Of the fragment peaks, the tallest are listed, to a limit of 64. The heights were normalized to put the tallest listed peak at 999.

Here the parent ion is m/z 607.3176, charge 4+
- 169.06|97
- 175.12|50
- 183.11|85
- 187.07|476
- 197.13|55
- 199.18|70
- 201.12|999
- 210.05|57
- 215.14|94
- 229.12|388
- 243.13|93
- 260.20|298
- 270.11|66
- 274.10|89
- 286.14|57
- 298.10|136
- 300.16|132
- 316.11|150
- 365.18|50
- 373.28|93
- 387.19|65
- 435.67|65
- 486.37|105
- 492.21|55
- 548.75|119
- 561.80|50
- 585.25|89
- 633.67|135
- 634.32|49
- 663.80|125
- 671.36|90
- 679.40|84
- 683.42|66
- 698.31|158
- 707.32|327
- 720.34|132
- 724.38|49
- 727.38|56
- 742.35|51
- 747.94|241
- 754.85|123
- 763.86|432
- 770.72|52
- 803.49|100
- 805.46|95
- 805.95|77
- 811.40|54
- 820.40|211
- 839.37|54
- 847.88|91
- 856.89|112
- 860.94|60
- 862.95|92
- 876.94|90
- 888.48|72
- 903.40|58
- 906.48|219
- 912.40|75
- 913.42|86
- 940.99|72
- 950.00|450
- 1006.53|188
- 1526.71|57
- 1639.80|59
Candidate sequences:
1. VEGELSSDDHGRDILSTELLIK 99%
Mods: none | Formula: C103H172N28O39 | Calculated mass: 2425.2336 Da | Mass error: +3.1 ppm | Matched intensity: 57% | From protein: Spectrin beta chain (sma-1, G5EFW3) | Location: 2955-2976 | Species: Caenorhabditis elegans
Fragment ions:
- 169.06|97 <internal EG-18>
- 175.12|50 <?>
- 183.11|85 <?>
- 187.07|476 <internal EG>
- 197.13|55 <?>
- 199.18|70 <?>
- 201.12|999 <a2>
- 210.05|57 <?>
- 215.14|94 <internal EL-28>
- 229.12|388 <b2>
- 243.13|93 <internal EL>
- 260.20|298 <y2>
- 270.11|66 <?>
- 274.10|89 <?>
- 286.14|57 <b3>
- 298.10|136 <internal EGE-18>
- 300.16|132 <internal GEL>
- 316.11|150 <internal EGE>
- 365.18|50 <?>
- 373.28|93 <y3>
- 387.19|65 <internal GELS>
- 435.67|65 <?>
- 486.37|105 <y4>
- 492.21|55 <?>
- 548.75|119 <?>
- 561.80|50 <?>
- 585.25|89 <?>
- 633.67|135 <y17^3>
- 634.32|49 <?>
- 663.80|125 <?>
- 671.36|90 <y18^3>
- 679.40|84 <y12^2>
- 683.42|66 <?>
- 698.31|158 <?>
- 707.32|327 <?>
- 720.34|132 <?>
- 724.38|49 <?>
- 727.38|56 <?>
- 742.35|51 <?>
- 747.94|241 <y13^2>
- 754.85|123 <?>
- 763.86|432 <?>
- 770.72|52 <?>
- 803.49|100 <y7>
- 805.46|95 <y14^2>
- 805.95|77 <?>
- 811.40|54 <?>
- 820.40|211 <?>
- 839.37|54 <?>
- 847.88|91 <?>
- 856.89|112 <?>
- 860.94|60 <?>
- 862.95|92 <y15^2>
- 876.94|90 <?>
- 888.48|72 <?>
- 903.40|58 <?>
- 906.48|219 <y16^2>
- 912.40|75 <?>
- 913.42|86 <?>
- 940.99|72 <y17-18^2>
- 950.00|450 <y17^2>
- 1006.53|188 <y18^2>
- 1526.71|57 <?>
- 1639.80|59 <?>

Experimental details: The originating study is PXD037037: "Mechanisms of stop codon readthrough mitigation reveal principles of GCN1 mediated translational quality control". Species listed for the study: Caenorhabditis elegans and Homo sapiens. Digestion enzyme: trypsin. Fragmentation: HCD; instrument: Q Exactive HF.